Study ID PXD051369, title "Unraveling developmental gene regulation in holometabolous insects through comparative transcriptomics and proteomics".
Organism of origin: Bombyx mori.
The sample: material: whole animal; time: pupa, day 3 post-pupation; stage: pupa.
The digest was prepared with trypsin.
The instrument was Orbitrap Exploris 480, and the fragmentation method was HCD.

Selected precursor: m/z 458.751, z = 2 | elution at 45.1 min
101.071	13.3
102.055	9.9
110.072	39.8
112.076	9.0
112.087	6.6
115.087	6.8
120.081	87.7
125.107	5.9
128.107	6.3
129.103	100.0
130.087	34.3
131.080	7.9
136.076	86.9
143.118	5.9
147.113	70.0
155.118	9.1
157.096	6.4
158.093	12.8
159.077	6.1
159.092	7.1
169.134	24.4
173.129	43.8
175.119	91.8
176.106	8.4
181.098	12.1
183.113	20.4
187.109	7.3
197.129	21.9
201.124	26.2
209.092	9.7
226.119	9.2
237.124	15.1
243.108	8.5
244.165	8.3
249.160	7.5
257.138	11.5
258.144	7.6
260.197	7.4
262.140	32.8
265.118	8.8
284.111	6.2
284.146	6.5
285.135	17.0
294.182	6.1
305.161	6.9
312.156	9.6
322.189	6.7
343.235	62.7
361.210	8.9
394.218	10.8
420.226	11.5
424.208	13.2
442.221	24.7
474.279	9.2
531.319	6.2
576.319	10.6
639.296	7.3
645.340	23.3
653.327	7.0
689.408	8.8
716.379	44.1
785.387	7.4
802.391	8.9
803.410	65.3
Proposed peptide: LSAGNMPVK
Estimated probability: 99%
Elemental formula: C39H69N11O12S
Theoretical neutral mass: 915.4848 Da
Bond coverage: 6 of 8
From protein: Host cell factor Kelch-repeats domain-containing protein (101746972, A0A8R1WHD7)
Location: 575-583
Organism: Bombyx mori
Residues whose order the peaks leave open: G4-N5, P7-V8
Ions assigned: y1-18 at 129.103, y1-17 at 130.087, y1 at 147.113, a2 at 173.129, b2-18 at 183.113, b2 at 201.124, int(AGN) at 243.108, a3 at 244.165, y3 at 343.235, y4 at 474.279, y6 at 645.340, y7 at 716.379, y8 at 803.410